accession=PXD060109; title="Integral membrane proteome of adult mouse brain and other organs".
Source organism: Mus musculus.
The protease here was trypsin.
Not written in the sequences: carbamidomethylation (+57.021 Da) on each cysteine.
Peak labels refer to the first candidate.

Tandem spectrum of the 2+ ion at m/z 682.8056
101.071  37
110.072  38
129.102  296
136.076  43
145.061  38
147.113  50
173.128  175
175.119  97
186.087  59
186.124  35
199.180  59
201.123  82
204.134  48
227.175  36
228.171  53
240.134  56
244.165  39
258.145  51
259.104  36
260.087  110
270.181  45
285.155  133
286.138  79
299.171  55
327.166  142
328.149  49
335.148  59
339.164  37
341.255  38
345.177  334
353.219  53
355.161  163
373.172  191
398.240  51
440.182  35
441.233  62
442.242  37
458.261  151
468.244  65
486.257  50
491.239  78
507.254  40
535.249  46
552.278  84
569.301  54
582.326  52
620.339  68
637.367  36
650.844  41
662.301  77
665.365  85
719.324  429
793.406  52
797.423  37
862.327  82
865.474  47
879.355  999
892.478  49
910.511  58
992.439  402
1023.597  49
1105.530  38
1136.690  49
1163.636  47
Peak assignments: 175.119 = y1+ | 199.180 = int LI-CO | 227.175 = int LI | 260.087 = b3+ | 286.138 = int N(deam)GL | 335.148 = y2+ | 345.177 = a4+ | 355.161 = b4-H2O+ | 373.172 = b4+ | 440.182 = y8++ | 458.261 = a5+ | 468.244 = b5-H2O+ | 486.257 = b5+ | 491.239 = y4+ | 662.301 = y6+ | 719.324 = y7+ | 862.327 = y8-NH3+ | 879.355 = y8+ | 992.439 = y9+ | 1105.530 = y10+
Top candidate: SN(deam)GLICGGNGVCR
Estimated confidence: 98%
Modified residues: deamidation on N2; Calculated monoisotopic mass: 1363.5973 Da; Precursor mass error: -0.5 ppm; Backbone bonds with an ion: 8 of 12; Organism: Mus musculus; Neutral mass: 1363.597 Da